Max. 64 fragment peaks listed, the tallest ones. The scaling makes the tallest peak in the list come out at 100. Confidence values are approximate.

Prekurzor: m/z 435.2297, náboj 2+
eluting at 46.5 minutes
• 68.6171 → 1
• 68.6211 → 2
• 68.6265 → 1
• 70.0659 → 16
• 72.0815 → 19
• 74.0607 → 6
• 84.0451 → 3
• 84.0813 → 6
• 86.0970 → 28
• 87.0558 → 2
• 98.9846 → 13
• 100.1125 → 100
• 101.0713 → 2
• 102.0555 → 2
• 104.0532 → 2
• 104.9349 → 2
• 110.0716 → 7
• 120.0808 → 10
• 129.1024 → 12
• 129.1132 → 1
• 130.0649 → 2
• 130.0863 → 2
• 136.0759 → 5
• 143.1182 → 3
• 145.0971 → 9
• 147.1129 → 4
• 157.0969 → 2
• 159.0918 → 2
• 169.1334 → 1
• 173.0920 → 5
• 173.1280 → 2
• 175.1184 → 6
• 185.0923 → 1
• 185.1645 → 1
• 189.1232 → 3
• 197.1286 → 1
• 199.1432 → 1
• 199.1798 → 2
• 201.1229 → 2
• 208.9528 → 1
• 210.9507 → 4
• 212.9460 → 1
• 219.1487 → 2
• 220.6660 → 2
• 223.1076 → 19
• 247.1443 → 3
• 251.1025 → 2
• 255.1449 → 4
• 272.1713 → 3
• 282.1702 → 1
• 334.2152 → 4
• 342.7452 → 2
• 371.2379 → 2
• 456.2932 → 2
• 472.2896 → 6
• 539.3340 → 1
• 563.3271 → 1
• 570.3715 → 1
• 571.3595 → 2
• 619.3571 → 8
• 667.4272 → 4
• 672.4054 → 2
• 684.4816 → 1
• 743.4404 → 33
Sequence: SYFTVPR, 99%
Mods: none
Theoretical neutral mass: 868.4443 Da
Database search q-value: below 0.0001
Peak identities:
| m/z | ion |
|---|---|
| 70.0659 | immonium P |
| 72.0815 | immonium V |
| 74.0607 | immonium T |
| 120.0808 | immonium F |
| 129.1132 | immonium R |
| 136.0759 | immonium Y |
| 175.1184 | y1 |
| 223.1076 | a2 |
| 251.1025 | b2 |
| 255.1449 | y2-NH3 |
| 272.1713 | y2 |
| 371.2379 | y3 |
| 472.2896 | y4 |
| 619.3571 | y5 |

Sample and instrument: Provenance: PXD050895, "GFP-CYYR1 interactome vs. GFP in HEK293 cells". Organism(s): Homo sapiens. GFP-Trap pull-down from transfected HEK293 lysates, on-bead trypsin/LysC digestion, C18 StageTip desalting; nanoLC (50 cm C18, 91 min gradient) on Q Exactive HF-X, data-dependent top-20 HCD, label-free quantification. Sample conditions: strain: HEK293; material: cell lysate; extract: GFP-Trap affinity pull-down. The proteins underwent trypsin digestion. Fragmentation: HCD; instrument: Q Exactive HF-X.